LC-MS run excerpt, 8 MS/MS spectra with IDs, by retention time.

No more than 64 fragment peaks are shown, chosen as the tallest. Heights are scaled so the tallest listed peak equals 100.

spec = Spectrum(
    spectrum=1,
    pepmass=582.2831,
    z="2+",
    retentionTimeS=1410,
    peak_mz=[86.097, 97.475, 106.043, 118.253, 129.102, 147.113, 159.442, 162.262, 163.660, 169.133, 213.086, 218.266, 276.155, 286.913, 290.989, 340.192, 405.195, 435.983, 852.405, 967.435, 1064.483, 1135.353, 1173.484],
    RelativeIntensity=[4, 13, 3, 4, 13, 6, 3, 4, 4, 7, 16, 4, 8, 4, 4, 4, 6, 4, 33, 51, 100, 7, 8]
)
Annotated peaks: 1064.483 [y9+], 967.435 [y8+], 852.405 [y7+], 213.086 [int(PD)], 129.102 [y1-H2O+], 276.155 [y2+], 169.133 [a2+], 147.113 [y1+], 405.195 [y3+]
Top candidate: VPDGYQVEEK
Probability correct: 99%
Calculated mass: 1162.5506 Da; Explained intensity: 78%; Source protein: SWIRM domain-containing protein (GSPATT00006560001, A0C5J4)

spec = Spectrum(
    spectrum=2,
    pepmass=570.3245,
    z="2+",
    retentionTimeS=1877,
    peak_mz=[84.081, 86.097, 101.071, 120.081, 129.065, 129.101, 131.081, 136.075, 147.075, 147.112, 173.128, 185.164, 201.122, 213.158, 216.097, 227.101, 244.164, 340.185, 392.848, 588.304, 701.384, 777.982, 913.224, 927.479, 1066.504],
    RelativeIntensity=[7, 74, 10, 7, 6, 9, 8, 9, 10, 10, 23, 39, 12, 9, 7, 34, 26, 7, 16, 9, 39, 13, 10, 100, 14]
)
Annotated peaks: 927.479 [y9+], 86.097 [immonium L/I], 185.164 [a2+], 701.384 [y7+], 227.101 [int(PE)], 147.112 [y1+], 101.071 [immonium Q], 129.101 [y1-H2O+], 213.158 [b2+], 588.304 [y6+], 340.185 [int(IPE)], 84.081 [immonium K-NH3]
Top candidate: VIPEIQAQGGK
Probability correct: 90%
Calculated mass: 1138.6346 Da; Explained intensity: 68%

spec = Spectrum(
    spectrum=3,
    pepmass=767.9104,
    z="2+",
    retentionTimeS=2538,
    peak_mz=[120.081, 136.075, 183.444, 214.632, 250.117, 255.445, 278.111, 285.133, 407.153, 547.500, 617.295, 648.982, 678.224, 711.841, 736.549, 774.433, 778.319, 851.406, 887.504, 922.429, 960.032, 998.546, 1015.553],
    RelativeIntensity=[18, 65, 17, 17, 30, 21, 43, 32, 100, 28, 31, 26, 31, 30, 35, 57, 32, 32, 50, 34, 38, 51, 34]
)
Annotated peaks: 407.153 [b3+], 136.075 [immonium Y], 774.433 [y6+], 998.546 [y8-NH3+], 887.504 [y7+], 278.111 [b2+], 250.117 [a2+]
Top candidate: NYEIQILEEQKK
Probability correct: 90%
Calculated mass: 1533.8039 Da; Explained intensity: 47%; Source protein: Uncharacterized protein (GSPATT00022774001, A0E2T5)

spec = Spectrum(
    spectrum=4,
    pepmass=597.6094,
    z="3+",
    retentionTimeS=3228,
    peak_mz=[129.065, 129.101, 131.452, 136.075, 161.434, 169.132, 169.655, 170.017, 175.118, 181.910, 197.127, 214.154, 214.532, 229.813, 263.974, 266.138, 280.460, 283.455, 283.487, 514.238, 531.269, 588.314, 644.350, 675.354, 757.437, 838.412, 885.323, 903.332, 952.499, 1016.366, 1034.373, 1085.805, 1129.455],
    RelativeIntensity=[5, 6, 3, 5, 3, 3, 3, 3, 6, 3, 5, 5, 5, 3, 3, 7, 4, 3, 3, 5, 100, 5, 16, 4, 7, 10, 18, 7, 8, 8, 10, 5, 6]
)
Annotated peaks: 531.269 [y4+], 885.323 [b7-H2O+], 644.350 [y5+], 1034.373 [b8+], 1016.366 [b8-H2O+], 757.437 [y6+], 903.332 [b7+], 266.138 [y4++], 1129.455 [b9-H2O+], 175.118 [y1+], 197.127 [int(PV)], 514.238 [y4-NH3+], 169.132 [int(PV-CO)]
Top candidate: EC(cam)SNHFQMLIPVC(cam)R
Probability correct: 90%
Calculated mass: 1789.8062 Da; Explained intensity: 69%

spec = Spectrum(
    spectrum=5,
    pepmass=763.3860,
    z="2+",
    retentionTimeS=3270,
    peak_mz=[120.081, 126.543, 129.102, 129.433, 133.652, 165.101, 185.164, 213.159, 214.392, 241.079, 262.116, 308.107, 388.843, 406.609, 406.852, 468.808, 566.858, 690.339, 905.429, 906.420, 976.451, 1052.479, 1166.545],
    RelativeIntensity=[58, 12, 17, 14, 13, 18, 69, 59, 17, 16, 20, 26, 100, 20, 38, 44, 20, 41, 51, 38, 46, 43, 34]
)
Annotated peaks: 185.164 [a2+], 213.159 [b2+], 120.081 [immonium F], 905.429 [y8+], 690.339 [y6+], 906.420 [b8-NH3+], 1166.545 [y10+], 129.102 [y1-H2O+]
Top candidate: VLFNFSQSQVDNK
Probability correct: 90%
Calculated mass: 1524.7573 Da; Explained intensity: 45%; Source protein: Uncharacterized protein (GSPATT00022104001, A0E0W9)

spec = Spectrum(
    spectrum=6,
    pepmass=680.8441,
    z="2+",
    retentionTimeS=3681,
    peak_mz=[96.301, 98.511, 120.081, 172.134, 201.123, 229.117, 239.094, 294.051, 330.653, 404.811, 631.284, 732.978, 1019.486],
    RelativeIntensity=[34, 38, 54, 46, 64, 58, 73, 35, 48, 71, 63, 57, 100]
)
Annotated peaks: 1019.486 [y9+], 201.123 [a2+], 631.284 [y5+], 229.117 [b2+]
Top candidate: DLLSSLTNNNNR
Probability correct: 90%
Calculated mass: 1359.6743 Da; Explained intensity: 38%; Source protein: RRM domain-containing protein (GSPATT00017700001, A0DJY9)

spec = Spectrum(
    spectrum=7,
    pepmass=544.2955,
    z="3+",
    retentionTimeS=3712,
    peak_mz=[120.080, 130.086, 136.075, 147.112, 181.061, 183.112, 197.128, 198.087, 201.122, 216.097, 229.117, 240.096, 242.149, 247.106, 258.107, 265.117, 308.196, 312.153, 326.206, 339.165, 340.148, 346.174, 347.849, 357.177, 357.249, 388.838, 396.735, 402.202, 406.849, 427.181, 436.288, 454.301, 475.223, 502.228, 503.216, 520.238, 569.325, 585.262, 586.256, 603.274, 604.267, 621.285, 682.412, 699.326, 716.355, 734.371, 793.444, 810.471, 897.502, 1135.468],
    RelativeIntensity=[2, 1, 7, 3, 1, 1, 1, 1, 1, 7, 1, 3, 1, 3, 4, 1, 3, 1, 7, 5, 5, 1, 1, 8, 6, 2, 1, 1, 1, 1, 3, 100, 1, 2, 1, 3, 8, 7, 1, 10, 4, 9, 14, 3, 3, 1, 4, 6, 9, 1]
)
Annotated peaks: 454.301 [y4+], 682.412 [y6+], 603.274 [b5-H2O+], 621.285 [b5+], 897.502 [y8+], 569.325 [y5+], 357.177 [b3+], 216.097 [int(SQ)], 136.075 [immonium Y], 810.471 [y7+], 357.249 [y3+], 339.165 [b3-H2O+], 340.148 [b3-NH3+], 793.444 [y7-NH3+], 258.107 [b2+], 308.196 [int(PPI)], 716.355 [b6-H2O+], 240.096 [b2-H2O+], 147.112 [y1+], 436.288 [y4-H2O+], 520.238 [b4+], 247.106 [int(YT-H2O)], 502.228 [b4-H2O+], 229.117 [int(EV)], 201.122 [int(LS)], 183.112 [int(LS-H2O)], 734.371 [b6+], 265.117 [int(YT)], 198.087 [int(SQ-H2O)], 242.149 [int(QI)], 396.735 [y7-H2O++], 130.086 [y1-NH3+], 503.216 [b4-NH3+]
Top candidate: QEVYTLSQIDPPIK
Probability correct: 99%
Calculated mass: 1629.8614 Da; Explained intensity: 86%; Source protein: PiggyBac transposable element-derived protein domain-containing protein (GSPATT00012475001, A0D1N4)

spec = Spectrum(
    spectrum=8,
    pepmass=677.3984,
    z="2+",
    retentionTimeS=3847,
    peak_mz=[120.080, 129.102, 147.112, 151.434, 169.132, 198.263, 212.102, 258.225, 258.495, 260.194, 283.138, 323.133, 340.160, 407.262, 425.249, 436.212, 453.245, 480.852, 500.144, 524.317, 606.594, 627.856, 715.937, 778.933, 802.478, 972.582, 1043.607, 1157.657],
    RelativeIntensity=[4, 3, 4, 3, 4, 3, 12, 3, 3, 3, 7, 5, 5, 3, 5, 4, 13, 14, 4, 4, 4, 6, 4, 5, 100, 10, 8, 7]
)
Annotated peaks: 802.478 [y7+], 453.245 [int(PNAGI)], 212.102 [int(PN)], 972.582 [y9+], 1043.607 [y10+], 283.138 [int(PNA)], 1157.657 [y11+], 627.856 [y12++], 340.160 [int(PNAG)], 147.112 [y1+], 169.132 [a2+], 120.080 [immonium F], 407.262 [y3+], 129.102 [y1-H2O+], 260.194 [y2+]
Top candidate: VPNAGIPQGLFIK
Probability correct: 99%
Calculated mass: 1352.7816 Da; Explained intensity: 76%

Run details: Derived from Paramecium tetraurelia. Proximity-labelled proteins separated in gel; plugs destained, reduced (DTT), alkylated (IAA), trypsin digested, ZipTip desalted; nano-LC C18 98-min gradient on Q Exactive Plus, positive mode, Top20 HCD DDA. Digestion enzyme: trypsin.